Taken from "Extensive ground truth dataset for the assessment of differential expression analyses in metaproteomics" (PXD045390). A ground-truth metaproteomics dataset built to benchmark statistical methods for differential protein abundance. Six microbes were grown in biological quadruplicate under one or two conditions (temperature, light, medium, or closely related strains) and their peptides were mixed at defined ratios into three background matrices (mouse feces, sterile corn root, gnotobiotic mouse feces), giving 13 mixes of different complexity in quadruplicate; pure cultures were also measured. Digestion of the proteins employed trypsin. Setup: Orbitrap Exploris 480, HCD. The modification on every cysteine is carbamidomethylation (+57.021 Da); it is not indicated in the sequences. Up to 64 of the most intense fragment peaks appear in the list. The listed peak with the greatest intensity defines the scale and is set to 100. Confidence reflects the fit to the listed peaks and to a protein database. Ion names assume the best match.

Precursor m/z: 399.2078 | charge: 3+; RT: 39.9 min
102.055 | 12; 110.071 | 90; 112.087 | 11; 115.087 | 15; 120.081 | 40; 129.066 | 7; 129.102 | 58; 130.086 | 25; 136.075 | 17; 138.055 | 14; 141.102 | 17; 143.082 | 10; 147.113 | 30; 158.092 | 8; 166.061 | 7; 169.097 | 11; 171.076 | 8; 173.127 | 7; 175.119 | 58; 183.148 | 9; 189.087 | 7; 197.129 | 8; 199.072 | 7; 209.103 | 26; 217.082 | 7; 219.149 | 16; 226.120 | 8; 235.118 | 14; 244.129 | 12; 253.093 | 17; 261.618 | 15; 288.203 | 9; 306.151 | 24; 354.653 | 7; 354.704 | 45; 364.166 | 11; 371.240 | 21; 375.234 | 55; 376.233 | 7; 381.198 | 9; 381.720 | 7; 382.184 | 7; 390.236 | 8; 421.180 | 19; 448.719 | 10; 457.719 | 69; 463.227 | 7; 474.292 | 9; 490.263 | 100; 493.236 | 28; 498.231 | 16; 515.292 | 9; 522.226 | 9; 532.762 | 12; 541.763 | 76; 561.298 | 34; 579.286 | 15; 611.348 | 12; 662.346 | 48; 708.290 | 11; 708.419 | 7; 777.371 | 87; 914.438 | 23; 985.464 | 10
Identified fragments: y1 (175.119); y2 (288.203); y3 (375.234); y4 (490.263); y5 (561.298); y6 (662.346); y7 (777.371); y8 (914.438); y8(2+) (457.719); y9 (985.464); y9(2+) (493.236); y10(2+) (541.763); y1-NH3 (158.092); y8-H2O(2+) (448.719); y10-H2O(2+) (532.762); a2 (183.148); internal PA-CO (141.102); internal PA (169.097); internal DT-CO (189.087); internal DT-H2O (199.072); internal AH (209.103); internal DT (217.082); internal HD (253.093); internal PAHD (421.180); internal PAHDT (522.226); imm(H) (110.071); imm(R-NH3) (112.087)
First choice: LPAHDTADSIR [0.99]
Modified residues: none
Precursor mass error: +1.9 ppm
Neutral mass: 1194.602 Da
Residues the ladder does not order: none